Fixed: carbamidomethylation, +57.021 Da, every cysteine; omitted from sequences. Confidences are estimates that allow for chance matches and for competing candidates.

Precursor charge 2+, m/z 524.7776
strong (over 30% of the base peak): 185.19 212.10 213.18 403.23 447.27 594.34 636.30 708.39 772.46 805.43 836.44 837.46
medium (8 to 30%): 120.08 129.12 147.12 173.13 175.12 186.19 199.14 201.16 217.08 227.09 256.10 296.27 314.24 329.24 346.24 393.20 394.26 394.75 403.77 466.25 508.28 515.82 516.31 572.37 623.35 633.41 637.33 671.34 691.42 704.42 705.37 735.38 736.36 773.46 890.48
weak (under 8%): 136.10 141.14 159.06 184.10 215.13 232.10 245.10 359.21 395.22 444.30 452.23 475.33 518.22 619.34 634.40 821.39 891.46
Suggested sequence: VITVQDM(ox)AR
Match confidence: very high
Other candidates: none close
Modified residues: oxidation on M7; Calculated mass: 1047.5383 Da; Error: +2.3 ppm; From protein: Small subunit ribosomal protein S25e (Nmar_0930, A9A2B5); Residues whose order the peaks leave open: M7-A8
Fragment matches: {"y1+": 175.12, "y3+": 393.20, "y4+": 508.28, "y5+": 636.30, "y6+": 735.38, "y7+": 836.44, "y8++": 475.33, "b2+": 213.18, "b3+": 314.24, "y5-NH3+": 619.34, "y6-H2O++": 359.21, "b3-H2O+": 296.27, "a2+": 185.19, "prec-H2O++": 515.82, "y5+ M+1": 637.33, "y6+ M+1": 736.36, "y7+ M+1": 837.46}

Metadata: Species: Nitrosopumilus maritimus SCM1. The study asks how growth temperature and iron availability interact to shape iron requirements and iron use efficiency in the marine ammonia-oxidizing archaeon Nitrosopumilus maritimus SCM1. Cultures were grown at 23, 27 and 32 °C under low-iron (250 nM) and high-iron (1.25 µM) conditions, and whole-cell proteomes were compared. Peptides were generated by digestion with trypsin. Instrument of acquisition: Orbitrap Fusion. Expect fragment mass errors of up to 0.5 m/z.